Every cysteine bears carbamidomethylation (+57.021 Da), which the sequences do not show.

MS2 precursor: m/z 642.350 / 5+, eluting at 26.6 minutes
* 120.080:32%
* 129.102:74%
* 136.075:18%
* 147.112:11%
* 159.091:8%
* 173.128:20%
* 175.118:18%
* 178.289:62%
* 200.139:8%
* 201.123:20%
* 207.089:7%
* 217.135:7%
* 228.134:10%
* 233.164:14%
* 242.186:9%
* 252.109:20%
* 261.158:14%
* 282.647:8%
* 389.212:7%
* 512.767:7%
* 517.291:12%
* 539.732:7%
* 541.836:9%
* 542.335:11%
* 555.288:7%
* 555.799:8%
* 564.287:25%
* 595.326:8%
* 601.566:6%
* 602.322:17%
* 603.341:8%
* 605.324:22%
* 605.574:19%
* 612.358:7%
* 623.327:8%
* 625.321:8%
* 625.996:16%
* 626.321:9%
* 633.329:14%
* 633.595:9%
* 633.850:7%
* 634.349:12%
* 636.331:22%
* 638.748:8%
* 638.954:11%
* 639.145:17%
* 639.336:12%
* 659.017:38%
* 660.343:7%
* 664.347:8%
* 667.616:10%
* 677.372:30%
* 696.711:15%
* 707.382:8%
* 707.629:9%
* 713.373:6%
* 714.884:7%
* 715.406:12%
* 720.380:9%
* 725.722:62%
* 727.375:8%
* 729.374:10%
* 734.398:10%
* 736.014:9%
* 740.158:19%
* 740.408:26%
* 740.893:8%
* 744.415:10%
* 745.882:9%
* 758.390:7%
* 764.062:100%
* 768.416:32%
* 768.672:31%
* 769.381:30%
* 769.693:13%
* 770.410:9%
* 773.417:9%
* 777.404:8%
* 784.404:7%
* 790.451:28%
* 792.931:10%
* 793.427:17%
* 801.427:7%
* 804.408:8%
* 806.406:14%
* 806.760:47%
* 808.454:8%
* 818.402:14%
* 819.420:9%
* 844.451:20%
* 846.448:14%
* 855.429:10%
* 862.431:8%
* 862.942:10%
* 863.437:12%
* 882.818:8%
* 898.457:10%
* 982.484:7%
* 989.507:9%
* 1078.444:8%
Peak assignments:
175.118	y1 +R
734.398	y6
625.996	y15^3
659.017	y16^3 +V
696.711	y17^3 +I
725.722	y18^3 +S
764.062	y19^3 +D
806.760	y20^3 +K
844.451	y21^3 +L
252.109	b2 +HN
564.287	b5 +IQA
282.647	b5^2
677.372	b6 +L
790.451	b7 +L
517.291	b9^2 +KD
773.417	b20^3
660.343	b6-NH3
638.748	precursor-H2O^5
120.080	immonium F
What it could be: {"HNIQALLKDSIVQLCTTRPERPMAFLR": 0.90}
Mods: only the fixed ones
Calculated mass: 3206.7169 Da
Cleavages seen: 12 of 26
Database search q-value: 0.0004
Source protein: cAMP-dependent protein kinase type I-alpha regulatory subunit (Prkar1a, Q9DBC7)
Taxon: Mus musculus
Order taken from the database: H1-N2, I3-A5, Q13-E20, P22-L26

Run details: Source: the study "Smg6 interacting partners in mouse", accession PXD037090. Species of origin: Mus musculus. Recorded for this sample: material: chromatoid body from testis; genotype: Smg6 germ-cell conditional knockout (Ngn3-Cre); extract: DDX4 immunoprecipitation (chromatoid body isolation). Peptides were generated by digestion with trypsin. Spectra were acquired by HCD fragmentation; the instrument was LTQ Orbitrap Elite.